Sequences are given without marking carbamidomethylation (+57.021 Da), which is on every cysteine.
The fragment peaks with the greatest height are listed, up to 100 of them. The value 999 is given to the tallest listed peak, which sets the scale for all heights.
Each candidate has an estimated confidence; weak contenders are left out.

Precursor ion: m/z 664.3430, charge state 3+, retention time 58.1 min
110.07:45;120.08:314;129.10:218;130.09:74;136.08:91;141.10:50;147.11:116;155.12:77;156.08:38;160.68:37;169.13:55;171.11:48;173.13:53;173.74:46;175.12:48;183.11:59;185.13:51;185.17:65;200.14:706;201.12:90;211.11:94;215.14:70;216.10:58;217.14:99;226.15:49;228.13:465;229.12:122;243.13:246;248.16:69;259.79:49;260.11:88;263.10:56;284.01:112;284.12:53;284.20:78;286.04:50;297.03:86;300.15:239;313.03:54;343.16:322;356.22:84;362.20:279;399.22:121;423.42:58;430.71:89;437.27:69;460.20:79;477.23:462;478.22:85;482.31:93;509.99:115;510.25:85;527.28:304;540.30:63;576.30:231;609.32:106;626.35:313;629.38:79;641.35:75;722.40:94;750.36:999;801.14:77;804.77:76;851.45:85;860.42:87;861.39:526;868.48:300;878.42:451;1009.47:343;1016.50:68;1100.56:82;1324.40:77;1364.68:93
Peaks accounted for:
* 147.11 = y1 +K
* 248.16 = y2 +T
* 362.20 = y3 +N
* 477.23 = y4 +D
* 576.30 = y5 +V
* 750.36 = y7 +SS
* 878.42 = y8 +Q
* 1009.47 = y9 +M
* 1364.68 = y12 +LEL
* 228.13 = b2 +NL
* 343.16 = b3 +D
* 527.28 = b5 +LA
* 626.35 = b6 +V
* 868.48 = b8 +LE
* 129.10 = y1-H2O
* 130.09 = y1-NH3
* 460.20 = y4-NH3
* 860.42 = y8-H2O
* 861.39 = y8-NH3
* 430.71 = y8-H2O(2+)
* 211.11 = b2-NH3
* 510.25 = b5-NH3
* 609.32 = b6-NH3
* 722.40 = b7-NH3
* 851.45 = b8-NH3
* 200.14 = a2
* 171.11 = AV internal
* 185.13 = LA internal
* 201.12 = LD-CO internal
* 215.14 = LE-CO internal
* 216.10 = QS internal
* 229.12 = LD internal
* 243.13 = LE internal
* 260.11 = MQ internal
* 284.20 = LAV internal
* 300.15 = DLA internal
* 356.22 = LEL internal
* 399.22 = DLAV internal
Candidate peptides:
* NLDLAVLELMQSSVDNTK picked at isotope +1 | 0.90
Chemical formula: C84H144N22O31S; Calculated monoisotopic mass: 1989.0089 Da; Bond coverage: 13 of 17; Source protein: DNA-dependent protein kinase catalytic subunit (PRKDC, P78527); Taxon: Homo sapiens; Residues whose order the peaks leave open: N1-L2, L4-A5, L7-E8

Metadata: Sample from Homo sapiens. Digestion enzyme: trypsin. Fragmentation used: HCD.